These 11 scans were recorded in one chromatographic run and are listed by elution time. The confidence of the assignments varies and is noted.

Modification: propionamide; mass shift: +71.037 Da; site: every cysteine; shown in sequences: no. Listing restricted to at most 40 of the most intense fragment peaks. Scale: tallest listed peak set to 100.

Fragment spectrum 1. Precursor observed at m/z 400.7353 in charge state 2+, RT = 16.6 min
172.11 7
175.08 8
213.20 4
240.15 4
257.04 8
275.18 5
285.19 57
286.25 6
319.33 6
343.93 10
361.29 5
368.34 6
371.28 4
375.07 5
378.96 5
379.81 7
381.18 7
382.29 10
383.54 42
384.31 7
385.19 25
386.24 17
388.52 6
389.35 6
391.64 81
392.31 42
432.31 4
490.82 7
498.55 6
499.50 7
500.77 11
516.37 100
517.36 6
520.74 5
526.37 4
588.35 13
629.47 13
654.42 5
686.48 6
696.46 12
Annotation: 275.18: y2, 516.37: y4, 629.47: y5, 686.48: y6, 343.93: y6 2+, 172.11: b2, 285.19: b3, 526.37: b5, 654.42: b6, 385.19: y3-H2O, 381.18: b4-NH3, 391.64: p-H2O 2+, 517.36: y4 M+1
Best hit: NGLLQQK, 90%
Precursor mass error: +1.1 ppm | Precursor neutral mass: 799.456 Da | Order not shown by the fragments: L4-Q5

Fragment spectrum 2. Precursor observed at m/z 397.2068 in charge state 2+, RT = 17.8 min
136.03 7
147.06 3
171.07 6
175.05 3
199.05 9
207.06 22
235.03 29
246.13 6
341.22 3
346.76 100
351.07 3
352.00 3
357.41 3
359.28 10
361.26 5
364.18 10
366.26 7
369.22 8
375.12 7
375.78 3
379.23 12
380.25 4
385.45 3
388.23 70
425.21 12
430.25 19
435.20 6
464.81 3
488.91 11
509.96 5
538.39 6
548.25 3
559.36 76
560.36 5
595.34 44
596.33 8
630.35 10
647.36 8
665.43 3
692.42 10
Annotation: 147.06: y1, 425.21: y3, 538.39: y4, 595.34: y5, 692.42: y6, 346.76: y6 2+, 199.05: b2, 369.22: b4, 647.36: b6, 171.07: a2, 341.22: a4, 388.23: p-H2O 2+, 136.03: Imm-Y, 596.33: y5 M+1
Best hit: TPGIYDK, 80%; else anything else, 20%
Precursor neutral mass: 792.399 Da

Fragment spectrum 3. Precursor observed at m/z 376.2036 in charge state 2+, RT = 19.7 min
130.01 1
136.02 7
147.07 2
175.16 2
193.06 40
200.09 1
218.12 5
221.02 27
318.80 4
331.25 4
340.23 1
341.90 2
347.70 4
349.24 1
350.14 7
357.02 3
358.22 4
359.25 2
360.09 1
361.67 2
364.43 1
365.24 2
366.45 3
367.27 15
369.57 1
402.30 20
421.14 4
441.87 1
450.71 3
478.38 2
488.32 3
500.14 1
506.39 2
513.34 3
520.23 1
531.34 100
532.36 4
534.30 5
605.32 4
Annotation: 147.07: y1, 218.12: y2, 331.25: y3, 402.30: y4, 531.34: y5, 347.70: y6 2+, 221.02: b2, 350.14: b3, 421.14: b4, 534.30: b5, 605.32: b6, 513.34: y5-H2O, 193.06: a2, 367.27: p-H2O 2+, 136.02: Imm-Y, 532.36: y5 M+1
Best hit: GYEALAK, 95%
Precursor mass error: +1.9 ppm | Precursor neutral mass: 750.393 Da | Order not shown by the fragments: none

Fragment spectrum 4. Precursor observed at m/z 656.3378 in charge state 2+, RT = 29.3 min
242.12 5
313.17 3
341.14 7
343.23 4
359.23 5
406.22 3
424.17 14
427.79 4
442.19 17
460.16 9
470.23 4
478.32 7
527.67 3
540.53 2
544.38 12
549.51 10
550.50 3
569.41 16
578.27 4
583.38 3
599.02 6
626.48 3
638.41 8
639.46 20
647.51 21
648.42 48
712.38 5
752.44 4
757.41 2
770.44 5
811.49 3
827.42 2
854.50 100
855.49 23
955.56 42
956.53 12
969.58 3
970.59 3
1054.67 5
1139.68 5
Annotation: 470.23: y4, 583.38: y5, 712.38: y6, 811.49: y7, 406.22: y7 2+, 969.58: y9, 549.51: y11 2+, 599.02: y12 2+, 343.23: b4, 569.41: b12 2+, 647.51: p-H2O 2+
Best hit: DVGAGTVELHTGR, 90%
Precursor mass error: +2.4 ppm | Precursor neutral mass: 1310.661 Da | Order not shown by the fragments: G3-A4, G5-T6, H10-G12

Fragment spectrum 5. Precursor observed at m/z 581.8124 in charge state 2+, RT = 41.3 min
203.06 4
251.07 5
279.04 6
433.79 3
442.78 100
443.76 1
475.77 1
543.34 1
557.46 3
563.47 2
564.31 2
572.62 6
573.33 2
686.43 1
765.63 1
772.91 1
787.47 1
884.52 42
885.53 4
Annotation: 557.46: y5, 884.52: y8, 442.78: y8 2+, 279.04: b2, 433.79: y8-H2O 2+, 251.07: a2, 885.53: y8 M+1
Best hit: FMPTEPLVTK, 90%
Precursor mass error: -0.1 ppm | Precursor neutral mass: 1161.610 Da | Order not shown by the fragments: F1-M2, P3-E5, P6-K10

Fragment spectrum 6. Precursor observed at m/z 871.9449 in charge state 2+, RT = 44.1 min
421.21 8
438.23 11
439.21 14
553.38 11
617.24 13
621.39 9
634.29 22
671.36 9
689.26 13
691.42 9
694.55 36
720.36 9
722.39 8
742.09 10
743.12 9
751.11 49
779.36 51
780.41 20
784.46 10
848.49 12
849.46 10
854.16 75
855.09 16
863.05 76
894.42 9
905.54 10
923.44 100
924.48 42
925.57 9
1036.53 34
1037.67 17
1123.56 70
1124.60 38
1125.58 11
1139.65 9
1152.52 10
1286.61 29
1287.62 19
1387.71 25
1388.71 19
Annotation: 438.23: y3, 553.38: y4, 779.36: y6, 923.44: y8, 1036.53: y9, 1123.56: y10, 1286.61: y11, 1387.71: y12, 694.55: y12 2+, 751.11: y13 2+, 421.21: y3-NH3, 848.49: y7-H2O, 439.21: b4-H2O, 689.26: b6-H2O, 863.05: p-H2O 2+, 780.41: y6 M+1, 924.48: y8 M+1, 1037.67: y9 M+1, 1124.60: y10 M+1, 1388.71: y12 M+1
Best hit: EIITYSLGSPEDYKK, 99%
Precursor mass error: -1.3 ppm | Precursor neutral mass: 1741.875 Da | Order not shown by the fragments: E1-I2, G8-S9, P10-E11, Y13-K15

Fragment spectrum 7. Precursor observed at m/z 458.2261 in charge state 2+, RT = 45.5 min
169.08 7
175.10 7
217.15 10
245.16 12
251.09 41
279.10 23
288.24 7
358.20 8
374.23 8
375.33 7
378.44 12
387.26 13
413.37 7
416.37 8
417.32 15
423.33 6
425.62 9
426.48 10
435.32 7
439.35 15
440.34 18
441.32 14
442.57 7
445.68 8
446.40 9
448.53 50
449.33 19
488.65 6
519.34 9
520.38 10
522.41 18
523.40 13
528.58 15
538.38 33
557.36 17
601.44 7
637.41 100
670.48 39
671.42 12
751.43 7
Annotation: 423.33: y3, 538.38: y4, 637.41: y5, 279.10: b2, 378.44: b3, 520.38: y4-H2O, 751.43: b6-H2O, 251.09: a2
Best hit: DYVDYLK, 40%; else anything else, 60%
Precursor neutral mass: 914.438 Da

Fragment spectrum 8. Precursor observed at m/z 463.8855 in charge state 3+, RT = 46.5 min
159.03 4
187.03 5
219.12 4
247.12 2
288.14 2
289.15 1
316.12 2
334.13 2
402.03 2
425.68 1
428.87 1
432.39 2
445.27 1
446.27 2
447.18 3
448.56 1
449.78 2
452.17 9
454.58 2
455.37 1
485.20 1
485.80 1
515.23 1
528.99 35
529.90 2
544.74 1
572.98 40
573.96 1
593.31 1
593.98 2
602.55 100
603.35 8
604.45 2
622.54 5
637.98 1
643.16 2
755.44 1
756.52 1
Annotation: 528.99: y9 2+, 602.55: y10 2+, 402.03: y10 3+, 187.03: b2
Best hit: DAFSEAEWVAHK, 90%
Precursor mass error: -1.0 ppm | Precursor neutral mass: 1388.635 Da | Order not shown by the fragments: D1-A2, S4-K12

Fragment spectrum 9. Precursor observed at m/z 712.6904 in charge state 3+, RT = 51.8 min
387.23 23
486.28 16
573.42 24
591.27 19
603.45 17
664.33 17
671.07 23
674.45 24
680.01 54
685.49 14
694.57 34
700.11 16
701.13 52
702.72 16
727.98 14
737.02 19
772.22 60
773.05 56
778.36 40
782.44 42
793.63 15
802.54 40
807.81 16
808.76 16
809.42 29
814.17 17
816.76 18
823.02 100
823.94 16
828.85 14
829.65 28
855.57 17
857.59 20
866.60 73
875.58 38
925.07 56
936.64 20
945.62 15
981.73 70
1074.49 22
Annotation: 486.28: y4, 573.42: y5, 674.45: y6, 802.54: y7, 680.01: y12 2+, 737.02: y13 2+, 866.60: y15 2+, 945.62: y17 2+, 664.33: b6, 778.36: b7, 1074.49: b10, 603.45: b11 2+, 782.44: b14 2+, 875.58: b16 2+, 925.07: b17 2+, 981.73: b18 2+, 671.07: y12-H2O 2+, 727.98: y13-H2O 2+, 936.64: y17-H2O 2+, 387.23: y3 or b4-H2O
Best hit: FVASQMNPAQMEQTSVVIR, 99%
Precursor mass error: -0.5 ppm | Precursor neutral mass: 2135.049 Da | Order not shown by the fragments: F1-V2, A3-S4, Q5-M6, P8-Q10

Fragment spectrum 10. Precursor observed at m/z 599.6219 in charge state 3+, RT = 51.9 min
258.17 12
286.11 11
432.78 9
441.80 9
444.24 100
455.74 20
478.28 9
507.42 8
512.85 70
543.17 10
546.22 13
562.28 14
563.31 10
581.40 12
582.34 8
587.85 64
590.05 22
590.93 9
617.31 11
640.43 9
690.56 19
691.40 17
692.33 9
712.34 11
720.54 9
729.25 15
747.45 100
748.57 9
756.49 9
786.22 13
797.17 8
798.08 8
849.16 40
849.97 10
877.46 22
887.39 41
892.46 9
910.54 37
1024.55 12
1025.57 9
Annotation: 546.22: y5, 887.39: y8, 444.24: y8 2+, 543.17: y10 2+, 756.49: y14 2+, 286.11: b2, 712.34: b6, 910.54: b8, 455.74: b8 2+, 640.43: y12-H2O 2+, 747.45: y14-H2O 2+, 892.46: b8-H2O, 617.31: b11-H2O 2+, 258.17: a2
Best hit: WVLTPDPTPEDPGNMK, 90%
Precursor mass error: -0.7 ppm | Precursor neutral mass: 1795.844 Da | Order not shown by the fragments: W1-V2, L3-D6, P7-T8, P9-D11, P12-K16

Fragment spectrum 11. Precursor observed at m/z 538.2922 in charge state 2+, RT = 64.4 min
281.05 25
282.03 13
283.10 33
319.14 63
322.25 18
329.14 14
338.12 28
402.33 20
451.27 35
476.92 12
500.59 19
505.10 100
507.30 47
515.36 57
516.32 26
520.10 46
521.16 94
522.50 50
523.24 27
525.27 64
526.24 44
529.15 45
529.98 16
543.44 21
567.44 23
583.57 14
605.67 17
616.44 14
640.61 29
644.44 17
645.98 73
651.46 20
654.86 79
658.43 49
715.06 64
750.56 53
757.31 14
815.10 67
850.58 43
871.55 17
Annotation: 319.14: y2, 543.44: b6, 644.44: b7, 871.55: b9, 525.27: b6-H2O, 757.31: b8 or y7-NH3, 529.15: p-H2O 2+
Best hit: TVTLGATLNW, 70%; else anything else, 30%
Precursor neutral mass: 1074.570 Da

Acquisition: Recorded for this sample: run type: fraction series; organism: Methanosaeta and Candidatus Velamenicoccus archaeovorus (enrichment culture); material: cells; medium: methanogenic medium with limonene as carbon source; extract: 10 000 S pellet (10kS cells); fraction: gel slice 04. The enzyme used for digestion was trypsin. Recorded with CID fragmentation (instrument: LTQ Orbitrap Velos). Fragments were measured at unit resolution, so match them within 0.5 m/z.